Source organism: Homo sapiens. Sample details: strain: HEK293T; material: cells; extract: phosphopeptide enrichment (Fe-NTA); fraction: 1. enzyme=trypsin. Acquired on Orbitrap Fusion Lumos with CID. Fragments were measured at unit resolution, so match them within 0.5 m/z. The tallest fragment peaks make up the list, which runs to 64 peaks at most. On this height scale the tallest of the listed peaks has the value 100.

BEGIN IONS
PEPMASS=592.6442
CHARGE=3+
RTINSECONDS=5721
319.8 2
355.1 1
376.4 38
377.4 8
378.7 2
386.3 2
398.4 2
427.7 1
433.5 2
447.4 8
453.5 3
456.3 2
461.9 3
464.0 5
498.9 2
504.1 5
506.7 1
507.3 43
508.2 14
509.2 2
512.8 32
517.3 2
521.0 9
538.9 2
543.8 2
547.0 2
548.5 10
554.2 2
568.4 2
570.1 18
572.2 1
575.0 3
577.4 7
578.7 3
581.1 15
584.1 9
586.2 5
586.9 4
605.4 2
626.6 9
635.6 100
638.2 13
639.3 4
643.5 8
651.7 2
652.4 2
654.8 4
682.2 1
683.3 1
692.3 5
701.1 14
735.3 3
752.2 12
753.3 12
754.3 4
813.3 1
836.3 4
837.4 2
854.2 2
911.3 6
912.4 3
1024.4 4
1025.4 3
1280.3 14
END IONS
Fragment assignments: 376.4 -> y1 +K[+229.1629], 507.3 -> y2 +M, 638.2 -> y3 +M, 319.8 -> y3++, 752.2 -> y4 +N, 461.9 -> y6++ +GL, 1280.3 -> y10, 911.3 -> b7, 456.3 -> b7++, 1024.4 -> b8 +L, 570.1 -> b9++ +N, 635.6 -> b10++ +M, 701.1 -> b11++ +M, 398.4 -> b2-H3PO4, 584.1 -> b4-H3PO4, 836.3 -> b6-H2O, 521.0 -> b9-H3PO4++, 586.2 -> b10-H3PO4++, 651.7 -> b11-H3PO4++, 512.8 -> b8++ or y7++, 626.6 -> b10-H2O++ or b10-NH3++, 377.4 -> y1 isotope, 508.2 -> y2 isotope, 639.3 -> y3 isotope, 837.4 -> b6-H2O isotope, 912.4 -> b7 isotope, 1025.4 -> b8 isotope
Hits:
  [+229.1629]-S[+79.9663]VSVATGLNMMK[+229.1629]: uncertain
  [+229.1629]-SVS[+79.9663]VATGLNMMK[+229.1629]: outside chance
Positional isomers that this scan does not fully resolve.
Protein match: BAR/IMD domain-containing adapter protein 2-like 1 (BAIAP2L1, Q9UHR4)
Location: 329-340
Protein's organism: Homo sapiens
Precursor neutral mass: 1774.911 Da